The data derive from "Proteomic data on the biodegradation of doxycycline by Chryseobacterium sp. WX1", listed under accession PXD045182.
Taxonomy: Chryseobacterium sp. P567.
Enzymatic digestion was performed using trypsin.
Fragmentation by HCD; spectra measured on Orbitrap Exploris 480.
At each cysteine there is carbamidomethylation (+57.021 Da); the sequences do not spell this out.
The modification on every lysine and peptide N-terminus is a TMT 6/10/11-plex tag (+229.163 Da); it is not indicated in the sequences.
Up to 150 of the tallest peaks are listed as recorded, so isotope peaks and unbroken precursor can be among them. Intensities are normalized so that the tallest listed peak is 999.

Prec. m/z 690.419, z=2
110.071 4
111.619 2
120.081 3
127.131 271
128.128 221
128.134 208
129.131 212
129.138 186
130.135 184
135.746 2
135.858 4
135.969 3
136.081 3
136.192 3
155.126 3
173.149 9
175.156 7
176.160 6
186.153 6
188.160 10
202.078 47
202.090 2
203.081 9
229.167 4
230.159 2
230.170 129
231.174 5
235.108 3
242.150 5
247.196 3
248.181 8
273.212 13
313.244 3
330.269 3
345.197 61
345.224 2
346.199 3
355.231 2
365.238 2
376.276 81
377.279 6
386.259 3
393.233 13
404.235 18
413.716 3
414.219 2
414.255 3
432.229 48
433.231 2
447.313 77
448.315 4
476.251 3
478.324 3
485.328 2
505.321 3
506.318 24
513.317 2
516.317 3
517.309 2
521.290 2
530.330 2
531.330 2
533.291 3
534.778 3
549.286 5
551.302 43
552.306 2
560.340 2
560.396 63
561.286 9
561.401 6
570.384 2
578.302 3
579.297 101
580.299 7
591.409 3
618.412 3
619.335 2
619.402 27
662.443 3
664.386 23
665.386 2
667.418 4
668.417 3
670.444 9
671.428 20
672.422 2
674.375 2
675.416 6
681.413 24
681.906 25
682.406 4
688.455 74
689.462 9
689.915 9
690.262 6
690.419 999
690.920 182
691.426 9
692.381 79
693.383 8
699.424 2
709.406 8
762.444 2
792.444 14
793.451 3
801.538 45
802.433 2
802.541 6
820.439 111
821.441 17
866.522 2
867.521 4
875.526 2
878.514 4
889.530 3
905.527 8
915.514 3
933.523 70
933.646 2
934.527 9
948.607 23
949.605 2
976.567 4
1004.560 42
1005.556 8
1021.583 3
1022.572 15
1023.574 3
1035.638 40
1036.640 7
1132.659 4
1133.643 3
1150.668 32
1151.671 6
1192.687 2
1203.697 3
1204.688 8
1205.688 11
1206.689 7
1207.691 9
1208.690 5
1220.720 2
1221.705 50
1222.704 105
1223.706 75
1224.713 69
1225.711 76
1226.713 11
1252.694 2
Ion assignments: y1 at 376.276, y2 at 447.313, y3 at 560.396, y4 at 688.455, y5 at 801.538, y6 at 948.607, y7 at 1035.638, b1 at 345.197, b2 at 432.229, b3 at 579.297, b4 at 692.381, b5 at 820.439, b6 at 933.523, b7 at 1004.560, y4-H2O at 670.444, y4-NH3 at 671.428, b3-H2O at 561.286, b4-H2O at 674.375, b5-H2O at 802.433, b6-H2O at 915.514, a2 at 404.235, a3 at 551.302, a4 at 664.386, a5 at 792.444, a6 at 905.527, a7 at 976.567, precursor-H2O^2 at 681.413, precursor-NH3^2 at 681.906, precursor^2 at 690.419, int SF at 235.108, int IQ at 242.150, int IQL at 355.231, int SFIQ at 476.251, imm F at 120.081, intact tag at 230.170, tag reporter at 127.131, tag reporter at 128.128, tag reporter at 128.134, tag reporter at 129.131, tag reporter at 129.138, tag reporter at 130.135, intact tag M+1 at 231.174, b1 M+1 at 346.199, y1 M+1 at 377.279, b2 M+1 at 433.231, y2 M+1 at 448.315, a3 M+1 at 552.306, y3 M+1 at 561.401, b3 M+1 at 580.299, a4 M+1 at 665.386, precursor-NH3^2 M+1 at 682.406, y4 M+1 at 689.462, precursor^2 M+1 at 690.920, precursor^2 M+2 at 691.426, b4 M+1 at 693.383, a5 M+1 at 793.451, y5 M+1 at 802.541, b5 M+1 at 821.441, b6 M+1 at 934.527, y6 M+1 at 949.605, b7 M+1 at 1005.556, y7 M+1 at 1036.640
Proposed peptide: DSFIQLAK
How sure: confident, 99%
Molecular formula: C58[13C]8H108N12[15N]2O17
Theoretical neutral mass: 1378.8226 Da
Share of listed intensity explained: 82%
Backbone bonds with an ion: 7 of 7
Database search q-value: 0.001
Measured neutral mass: 1378.823 Da
Order not fixed by the main ion series: none